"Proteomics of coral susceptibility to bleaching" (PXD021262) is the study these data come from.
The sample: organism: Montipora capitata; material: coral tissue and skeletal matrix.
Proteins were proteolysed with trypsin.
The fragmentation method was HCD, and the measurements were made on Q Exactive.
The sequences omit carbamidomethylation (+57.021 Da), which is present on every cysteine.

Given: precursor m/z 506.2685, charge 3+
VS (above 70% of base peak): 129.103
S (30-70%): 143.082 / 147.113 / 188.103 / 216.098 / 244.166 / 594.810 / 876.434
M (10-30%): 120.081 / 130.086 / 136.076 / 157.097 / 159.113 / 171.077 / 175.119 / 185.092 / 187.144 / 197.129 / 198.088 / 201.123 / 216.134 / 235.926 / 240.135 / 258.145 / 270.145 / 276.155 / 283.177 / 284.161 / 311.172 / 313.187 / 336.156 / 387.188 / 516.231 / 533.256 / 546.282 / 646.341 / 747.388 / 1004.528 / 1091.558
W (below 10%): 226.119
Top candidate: NTLPSKETIQQ[+0.9840]EK
Reliability: moderate
Alternatives: NTLPSKETIQ[+0.9840]QEK (very low)
Neutral mass: 1515.784 Da
Peak assignments, assuming the first: 147.11 is y(1)+, 276.16 is y(2)+, 533.26 is y(4)+, 646.34 is y(5)+, 747.39 is y(6)+, 876.43 is y(7)+, 1004.53 is y(8)+, 1091.56 is y(9)+, 546.28 is y(9)++, 594.81 is y(10)++, 216.10 is b(2)+, 129.10 is y(1)-H2O+, 130.09 is y(1)-NH3+, 258.15 is y(2)-H2O+, 387.19 is y(3)-H2O+, 516.23 is y(4)-NH3+, 198.09 is b(2)-H2O+, 311.17 is b(3)-H2O+, 188.10 is a(2)+, 157.10 is internal PS-CO, 185.09 is internal PS, 216.13 is internal SK, 313.19 is internal PSK